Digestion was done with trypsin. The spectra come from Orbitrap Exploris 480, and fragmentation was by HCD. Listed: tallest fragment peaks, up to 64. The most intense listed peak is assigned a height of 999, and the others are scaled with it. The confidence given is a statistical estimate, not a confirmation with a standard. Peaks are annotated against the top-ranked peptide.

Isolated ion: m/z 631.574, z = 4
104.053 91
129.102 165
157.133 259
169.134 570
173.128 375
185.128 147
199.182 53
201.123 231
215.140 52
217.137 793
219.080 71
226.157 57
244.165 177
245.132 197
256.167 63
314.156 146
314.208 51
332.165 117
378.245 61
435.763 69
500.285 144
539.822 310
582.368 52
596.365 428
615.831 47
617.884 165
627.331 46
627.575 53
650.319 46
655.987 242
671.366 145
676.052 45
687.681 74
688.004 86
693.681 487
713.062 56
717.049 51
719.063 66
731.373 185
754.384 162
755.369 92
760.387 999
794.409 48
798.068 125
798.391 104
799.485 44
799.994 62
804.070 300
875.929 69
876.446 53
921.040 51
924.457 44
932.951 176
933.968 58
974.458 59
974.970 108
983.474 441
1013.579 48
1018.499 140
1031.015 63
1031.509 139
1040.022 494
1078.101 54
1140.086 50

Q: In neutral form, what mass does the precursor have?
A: 2522.267 Da [(m/z − 1.00728) × 4].

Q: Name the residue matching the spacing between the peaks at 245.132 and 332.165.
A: The observed gap, 87.033, agrees with the residue mass of serine (S), 87.032.

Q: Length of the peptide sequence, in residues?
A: A total of 21 residues.

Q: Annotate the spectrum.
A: 104.053 -> imm. M, 129.102 -> y1-H2O, 173.128 -> int. SI-CO, 201.123 -> int. SI, 215.140 -> int. LT, 217.137 -> a2, 219.080 -> int. MS, 226.157 -> y2-H2O, 244.165 -> y2, 245.132 -> b2, 314.156 -> b3-H2O, 314.208 -> int. SIL, 332.165 -> b3, 378.245 -> y6++, 435.763 -> y7++, 500.285 -> y8++, 582.368 -> y5-NH3, 655.987 -> y16+++, 671.366 -> y11++, 693.681 -> y17+++, 731.373 -> y18+++, 760.387 -> y19+++, 794.409 -> y13++, 804.070 -> y20+++, 875.929 -> y14++, 932.951 -> y15++, 974.458 -> y16-H2O++, 974.970 -> y16-NH3++, 983.474 -> y16++, 1018.499 -> b17-NH3++, 1031.015 -> y17-H2O++, 1031.509 -> y17-NH3++, 1040.022 -> y17++, 1140.086 -> y19++

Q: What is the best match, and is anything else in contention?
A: {"IMSILTNYMDRADEDRKLNPK": "very high"}

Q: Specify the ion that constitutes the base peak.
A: m/z 760.387 is labelled y19+++, which refers to the last 19 residues (SILTNYMDRADEDRKLNPK), charge 3+.

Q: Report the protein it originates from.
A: Prepilin-type N-terminal cleavage/methylation domain-containing protein (Amuc_0745, B2UQ46), residues 100 to 120.